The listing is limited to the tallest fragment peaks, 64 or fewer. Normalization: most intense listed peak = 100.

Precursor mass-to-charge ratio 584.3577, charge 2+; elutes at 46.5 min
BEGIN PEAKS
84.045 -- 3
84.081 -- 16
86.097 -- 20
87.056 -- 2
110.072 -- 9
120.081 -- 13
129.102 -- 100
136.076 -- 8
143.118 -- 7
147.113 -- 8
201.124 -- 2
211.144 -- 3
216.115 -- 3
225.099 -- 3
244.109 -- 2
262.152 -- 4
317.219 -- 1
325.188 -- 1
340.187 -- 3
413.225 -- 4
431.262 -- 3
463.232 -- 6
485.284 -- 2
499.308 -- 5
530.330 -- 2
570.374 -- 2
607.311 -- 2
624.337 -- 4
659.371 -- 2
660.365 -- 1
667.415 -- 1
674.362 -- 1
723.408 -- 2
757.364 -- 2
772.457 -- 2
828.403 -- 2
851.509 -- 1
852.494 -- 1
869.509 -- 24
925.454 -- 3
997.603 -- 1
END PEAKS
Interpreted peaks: {"y1": 147.113, "y3": 317.219, "y4": 431.262, "y5": 530.330, "y6": 659.371, "y7": 772.457, "y8": 869.509, "y9": 997.603, "y9++": 499.308, "y1-H2O": 129.102, "a2": 143.118, "int PLE": 340.187, "int PLEVNA": 624.337, "imm. E-H2O": 84.045, "imm. K-NH3": 84.081, "imm. L/I": 86.097, "imm. N": 87.056}
Candidate sequences: {"GLKPLEVNAVK": "confident, 99%"}
PTMs: none
Elemental formula: C53H94N14O15
Mass error: -1.3 ppm
Backbone bonds with an ion: 8 of 10
From protein: U4/U6.U5 tri-snRNP-associated protein 1 (Sart1, Q9Z315)
Species: Mus musculus
Observed mass: 1166.701 Da
Specificity: one end was not made by the enzyme
Residues whose order the peaks leave open: G1-L2, A9-V10

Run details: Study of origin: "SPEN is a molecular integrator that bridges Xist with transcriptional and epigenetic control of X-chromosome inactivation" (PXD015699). The origin of the sample is Mus musculus. Conditions of this sample: material: nuclear extract; extract: GFP-trap immunoprecipitate. Digestion was done with trypsin. Mass spectrometer: Q Exactive HF-X. Fragmentation method: HCD.